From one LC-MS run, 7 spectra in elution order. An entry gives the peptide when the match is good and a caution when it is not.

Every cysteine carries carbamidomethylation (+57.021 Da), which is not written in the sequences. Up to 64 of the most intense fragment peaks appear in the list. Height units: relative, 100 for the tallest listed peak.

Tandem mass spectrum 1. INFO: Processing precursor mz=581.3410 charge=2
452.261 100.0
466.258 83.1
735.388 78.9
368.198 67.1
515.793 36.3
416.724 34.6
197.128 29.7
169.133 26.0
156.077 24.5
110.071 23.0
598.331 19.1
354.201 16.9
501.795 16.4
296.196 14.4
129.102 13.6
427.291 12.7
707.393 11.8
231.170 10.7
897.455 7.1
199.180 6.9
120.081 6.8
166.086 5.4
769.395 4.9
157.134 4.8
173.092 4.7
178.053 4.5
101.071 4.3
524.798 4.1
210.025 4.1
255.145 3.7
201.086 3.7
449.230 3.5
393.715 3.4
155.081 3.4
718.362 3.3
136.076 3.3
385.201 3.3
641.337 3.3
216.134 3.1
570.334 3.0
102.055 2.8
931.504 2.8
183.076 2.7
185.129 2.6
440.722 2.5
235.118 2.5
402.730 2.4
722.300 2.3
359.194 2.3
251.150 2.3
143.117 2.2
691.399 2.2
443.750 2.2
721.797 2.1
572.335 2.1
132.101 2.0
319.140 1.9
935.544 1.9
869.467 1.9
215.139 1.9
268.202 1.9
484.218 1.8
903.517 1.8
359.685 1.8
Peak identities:
ion	m/z
y1	132.101
y2	231.170
y4	427.291
b5	598.331
b6	735.388
b6++	368.198
b7++	416.724
b8	931.504
b8++	466.258
b9++	515.793
b4-NH3	452.261
b6-NH3	718.362
b6-H2O++	359.194
b6-NH3++	359.685
a5	570.334
a6	707.393
a8	903.517
precursor-H2O++	572.335
internal AI-CO	157.134
internal PV-CO	169.133
internal AI	185.129
internal PV	197.128
internal HP	235.118
internal PVV	296.196
imm(Q)	101.071
imm(E)	102.055
imm(H)	110.071
Matches:
1. RAIQEHPVVL (0.99)
Calculated mass: 1160.6666 Da | Explained intensity: 76% | Backbone bonds with an ion: 5 of 9 | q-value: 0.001 | Neutral mass: 1160.667 Da | Cleavage: one end was not made by the enzyme

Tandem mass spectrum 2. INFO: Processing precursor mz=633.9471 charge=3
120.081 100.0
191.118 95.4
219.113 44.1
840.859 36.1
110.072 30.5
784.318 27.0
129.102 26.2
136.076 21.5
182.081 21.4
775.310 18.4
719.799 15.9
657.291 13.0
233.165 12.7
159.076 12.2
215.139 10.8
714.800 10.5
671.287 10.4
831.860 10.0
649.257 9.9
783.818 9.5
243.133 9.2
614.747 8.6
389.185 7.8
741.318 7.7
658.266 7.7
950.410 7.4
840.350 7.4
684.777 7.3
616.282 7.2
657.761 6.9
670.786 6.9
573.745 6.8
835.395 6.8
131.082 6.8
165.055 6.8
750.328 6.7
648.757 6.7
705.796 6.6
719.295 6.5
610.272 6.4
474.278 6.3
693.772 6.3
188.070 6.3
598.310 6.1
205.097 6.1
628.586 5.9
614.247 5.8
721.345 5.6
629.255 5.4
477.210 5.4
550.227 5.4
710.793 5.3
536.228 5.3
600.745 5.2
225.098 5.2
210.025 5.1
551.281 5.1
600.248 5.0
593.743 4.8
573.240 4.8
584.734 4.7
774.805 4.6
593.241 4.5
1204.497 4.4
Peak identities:
ion	m/z
y1	182.081
y4	477.210
y9++	573.240
y11++	719.295
y12++	783.818
y13++	840.350
b2	219.113
y10-NH3++	629.255
y12-H2O++	774.805
y12-NH3++	775.310
a2	191.118
internal SA-CO	131.082
internal SA	159.076
internal IE-CO	215.139
internal HS	225.098
internal IE	243.133
imm(H)	110.072
imm(F)	120.081
imm(Y)	136.076
y9++ iso1	573.745
y11++ iso1	719.799
y12++ iso1	784.318
y13++ iso1	840.859
Matches:
1. AFIEYEHERDMHSAY via the M+2 peak (0.90)
Calculated mass: 1896.8101 Da | Explained intensity: 62% | Backbone bonds with an ion: 6 of 14 | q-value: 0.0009 | Neutral mass: 1898.819 Da (M+2 peak)

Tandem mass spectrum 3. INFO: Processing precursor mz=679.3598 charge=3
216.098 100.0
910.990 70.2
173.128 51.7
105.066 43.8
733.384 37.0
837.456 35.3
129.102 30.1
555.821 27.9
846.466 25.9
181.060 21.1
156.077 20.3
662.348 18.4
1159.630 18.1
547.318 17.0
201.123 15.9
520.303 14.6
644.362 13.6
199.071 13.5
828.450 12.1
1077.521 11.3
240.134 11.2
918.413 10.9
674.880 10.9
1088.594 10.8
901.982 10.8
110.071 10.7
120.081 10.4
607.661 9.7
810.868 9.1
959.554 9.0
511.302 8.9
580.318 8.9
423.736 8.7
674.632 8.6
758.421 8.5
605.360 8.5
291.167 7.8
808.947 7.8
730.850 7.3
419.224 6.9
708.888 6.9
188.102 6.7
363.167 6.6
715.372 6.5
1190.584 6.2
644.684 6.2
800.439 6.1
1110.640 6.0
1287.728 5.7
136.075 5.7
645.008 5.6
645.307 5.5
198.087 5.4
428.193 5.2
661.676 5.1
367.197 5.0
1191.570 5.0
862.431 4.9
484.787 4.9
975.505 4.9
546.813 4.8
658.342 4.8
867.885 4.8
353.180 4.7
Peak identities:
ion	m/z
y3	291.167
y4	419.224
y5	547.318
y6	662.348
y7	733.384
y7++	367.197
y8	846.466
y8++	423.736
y9	959.554
y10	1088.594
y11	1159.630
y11++	580.318
y12	1287.728
y12++	644.362
y13++	708.888
y14++	758.421
y15++	808.947
y16++	837.456
y17++	910.990
y17+++	607.661
b2	216.098
b3	363.167
b10	1077.521
y1-H2O	129.102
y7-H2O	715.372
y8-H2O	828.450
y15-NH3++	800.439
y17-H2O++	901.982
b2-H2O	198.087
b2-NH3	199.071
a2	188.102
internal TV-CO	173.128
internal TV	201.123
imm(F)	120.081
Matches:
1. SQFGTVEKAEIIADKQSGK (0.99)
Calculated mass: 2035.0586 Da | Explained intensity: 67% | Backbone bonds with an ion: 15 of 18 | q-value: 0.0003 | Neutral mass: 2035.058 Da | Cleavage: one end was not made by the enzyme

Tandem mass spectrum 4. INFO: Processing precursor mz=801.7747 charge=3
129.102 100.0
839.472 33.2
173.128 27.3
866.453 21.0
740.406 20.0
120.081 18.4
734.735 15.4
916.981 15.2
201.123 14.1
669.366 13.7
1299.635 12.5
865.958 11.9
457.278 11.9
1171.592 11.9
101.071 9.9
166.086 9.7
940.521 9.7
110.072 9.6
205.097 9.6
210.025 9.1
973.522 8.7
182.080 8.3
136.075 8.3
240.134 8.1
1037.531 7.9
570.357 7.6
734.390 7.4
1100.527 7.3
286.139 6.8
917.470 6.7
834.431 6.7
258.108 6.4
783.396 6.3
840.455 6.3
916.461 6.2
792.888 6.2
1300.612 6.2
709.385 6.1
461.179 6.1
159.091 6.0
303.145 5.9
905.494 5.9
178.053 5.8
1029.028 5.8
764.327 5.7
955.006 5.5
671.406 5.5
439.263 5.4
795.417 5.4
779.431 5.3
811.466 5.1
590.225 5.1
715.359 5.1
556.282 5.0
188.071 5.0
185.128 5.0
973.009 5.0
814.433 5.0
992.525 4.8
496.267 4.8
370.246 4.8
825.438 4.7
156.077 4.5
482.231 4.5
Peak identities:
ion	m/z
y1	166.086
y6	709.385
y8	905.494
y9	992.525
y15++	865.958
y17++	973.009
b2	201.123
b4	457.278
b5	570.357
b6	671.406
b4-H2O	439.263
b13-NH3++	740.406
a2	173.128
precursor-NH3+++	795.417
internal IKQ	370.246
internal PQQQ	482.231
imm(Q)	101.071
imm(F)	120.081
y15++ iso1	866.453
Matches:
1. SIKQITPQQQEKSPVNTKSLF via the M+2 peak (0.55)
2. SIKQITPQQQ(+0.98)EKSPVNTKSLF via the M+1 peak (0.10)
3. SIKQITPQQ(+0.98)QEKSPVNTKSLF via the M+1 peak (0.10)
4. SIKQITPQ(+0.98)QQEKSPVNTKSLF via the M+1 peak (0.10)
Neutral mass: 2402.302 Da (M+2 peak)

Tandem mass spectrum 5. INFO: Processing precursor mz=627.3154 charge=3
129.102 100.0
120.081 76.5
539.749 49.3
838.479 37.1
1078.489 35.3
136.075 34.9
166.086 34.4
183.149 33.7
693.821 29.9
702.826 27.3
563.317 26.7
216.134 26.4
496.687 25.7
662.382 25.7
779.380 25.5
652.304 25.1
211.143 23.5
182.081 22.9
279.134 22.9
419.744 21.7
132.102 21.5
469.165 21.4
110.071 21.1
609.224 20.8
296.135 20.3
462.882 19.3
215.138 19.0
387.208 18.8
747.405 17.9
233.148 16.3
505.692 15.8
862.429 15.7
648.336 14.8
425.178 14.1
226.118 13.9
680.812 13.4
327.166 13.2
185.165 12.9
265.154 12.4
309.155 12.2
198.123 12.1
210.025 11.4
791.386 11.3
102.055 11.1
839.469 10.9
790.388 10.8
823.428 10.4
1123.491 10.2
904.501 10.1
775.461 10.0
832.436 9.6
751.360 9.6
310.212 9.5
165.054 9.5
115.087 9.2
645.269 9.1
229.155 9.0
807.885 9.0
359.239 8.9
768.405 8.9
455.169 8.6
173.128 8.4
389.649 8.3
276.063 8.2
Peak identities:
ion	m/z
y1	166.086
y2	265.154
b6	779.380
b9	1078.489
b9++	539.749
b11++	652.304
b12++	702.826
b13++	751.360
b12-H2O++	693.821
internal PQT-H2O	309.155
internal PLV	310.212
internal PQT	327.166
imm(E)	102.055
imm(H)	110.071
imm(F)	120.081
Matches:
1. RLEHENPSDPQTPLVF via the M+1 peak (0.90)
Calculated mass: 1877.9272 Da | Explained intensity: 31% | Backbone bonds with an ion: 7 of 15 | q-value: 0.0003 | Neutral mass: 1878.924 Da (M+1 peak)

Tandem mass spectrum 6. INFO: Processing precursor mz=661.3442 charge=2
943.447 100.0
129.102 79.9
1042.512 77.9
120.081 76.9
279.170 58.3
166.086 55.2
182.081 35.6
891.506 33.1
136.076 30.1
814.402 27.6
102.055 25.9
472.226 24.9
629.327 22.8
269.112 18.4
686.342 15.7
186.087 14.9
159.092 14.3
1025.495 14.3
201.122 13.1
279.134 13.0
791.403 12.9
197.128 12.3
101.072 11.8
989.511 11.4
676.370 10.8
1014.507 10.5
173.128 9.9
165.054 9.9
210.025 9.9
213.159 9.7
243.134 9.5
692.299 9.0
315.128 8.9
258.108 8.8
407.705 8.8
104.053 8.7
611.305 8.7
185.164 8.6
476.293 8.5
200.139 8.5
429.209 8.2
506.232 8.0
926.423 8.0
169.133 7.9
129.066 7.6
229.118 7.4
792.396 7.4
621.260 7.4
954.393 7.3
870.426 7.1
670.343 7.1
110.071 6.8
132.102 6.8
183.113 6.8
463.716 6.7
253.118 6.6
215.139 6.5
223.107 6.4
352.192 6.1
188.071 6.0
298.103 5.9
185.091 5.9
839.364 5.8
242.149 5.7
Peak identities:
ion	m/z
y1	166.086
y2	279.170
b4	429.209
b6	629.327
b7	686.342
b8	814.402
b8++	407.705
b9	943.447
b9++	472.226
b10	1042.512
b9-NH3	926.423
b9-NH3++	463.716
b10-NH3	1025.495
internal SL-CO	173.128
internal SL-H2O	183.113
internal VL-CO	185.164
internal GQ	186.087
internal SL	201.122
internal VL	213.159
internal EV	229.118
internal QE	258.108
internal GQE	315.128
imm(Q)	101.072
imm(E)	102.055
imm(F)	120.081
Matches:
1. KGQDSLGQEVLF via the M+1 peak (0.99)
Calculated mass: 1319.6721 Da | Explained intensity: 57% | Backbone bonds with an ion: 7 of 11 | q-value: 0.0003 | Neutral mass: 1320.674 Da (M+1 peak)

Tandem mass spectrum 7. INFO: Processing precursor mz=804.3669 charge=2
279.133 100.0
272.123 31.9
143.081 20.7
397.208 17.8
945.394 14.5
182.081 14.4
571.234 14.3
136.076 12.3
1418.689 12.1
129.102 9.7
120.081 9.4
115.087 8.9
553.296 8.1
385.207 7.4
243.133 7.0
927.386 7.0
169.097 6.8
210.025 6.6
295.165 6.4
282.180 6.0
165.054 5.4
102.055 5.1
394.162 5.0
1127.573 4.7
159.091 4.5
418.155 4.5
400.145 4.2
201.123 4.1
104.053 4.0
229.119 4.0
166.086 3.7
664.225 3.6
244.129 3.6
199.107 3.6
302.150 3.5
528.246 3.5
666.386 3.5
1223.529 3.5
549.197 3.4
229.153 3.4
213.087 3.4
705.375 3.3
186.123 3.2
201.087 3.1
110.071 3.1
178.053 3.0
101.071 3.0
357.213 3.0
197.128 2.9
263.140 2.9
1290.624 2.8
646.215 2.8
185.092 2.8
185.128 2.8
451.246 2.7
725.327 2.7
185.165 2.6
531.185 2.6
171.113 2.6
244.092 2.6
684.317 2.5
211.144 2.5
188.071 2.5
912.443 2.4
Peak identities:
ion	m/z
y1	182.081
y2	279.133
y3	394.162
y12	1223.529
b2	143.081
b3	272.123
b4	385.207
b6	553.296
b7	666.386
b9	912.443
a2	115.087
a3	244.129
a4	357.213
internal PA	169.097
internal DP-CO	185.092
internal AL	185.128
internal AE	201.087
internal LD-CO	201.123
internal LP	211.144
internal DP	213.087
internal LD	229.119
internal EL	243.133
internal LPA	282.180
internal PALD	397.208
internal PALDM	528.246
imm(E)	102.055
imm(M)	104.053
imm(Y)	136.076
Matches:
1. AAELPALDMGGTSDPY (0.99)
Calculated mass: 1606.7185 Da | Explained intensity: 63% | Backbone bonds with an ion: 9 of 15 | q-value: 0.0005 | Neutral mass: 1606.719 Da | Cleavage: one end was not made by the enzyme

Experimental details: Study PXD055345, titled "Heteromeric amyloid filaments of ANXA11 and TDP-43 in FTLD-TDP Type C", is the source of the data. Derived from Homo sapiens. Conditions of this sample: material: prefrontal cortex, sarkosyl-insoluble filament extract; clinical group: FTLD-TDP type C; extract: sarkosyl-insoluble, chymotrypsin digest; fraction: 2. Digestion enzyme: chymotrypsin. MS instrument: Q Exactive Plus | fragmentation: HCD.